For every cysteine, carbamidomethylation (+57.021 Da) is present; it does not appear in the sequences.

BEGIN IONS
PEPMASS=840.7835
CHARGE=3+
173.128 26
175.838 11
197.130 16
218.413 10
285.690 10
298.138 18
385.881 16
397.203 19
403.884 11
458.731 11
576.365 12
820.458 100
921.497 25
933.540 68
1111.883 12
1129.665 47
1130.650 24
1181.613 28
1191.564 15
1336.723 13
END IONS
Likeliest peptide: SIPAEVGVAGTFFDPVLGEAVVFAK
Match confidence: 60%
Measured neutral mass: 2519.329 Da
Marked peaks:
- 173.128: a2+
- 197.130: internal-PV
- 298.138: internal-PAE
- 820.458: y8+
- 933.540: y9+
- 1129.665: y11+

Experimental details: The biological material was derived from Nitrososphaera viennensis EN76. Recorded for this sample: strain: EN76; material: cells; treatment: copper limitation (TETA chelator); time: 13 days; extract: TRIzol protein extract. Digest: trypsin. Instrument for these spectra: Q Exactive Plus. Fragment m/z values are singly charged equivalents where a charge could be assigned, and as recorded otherwise.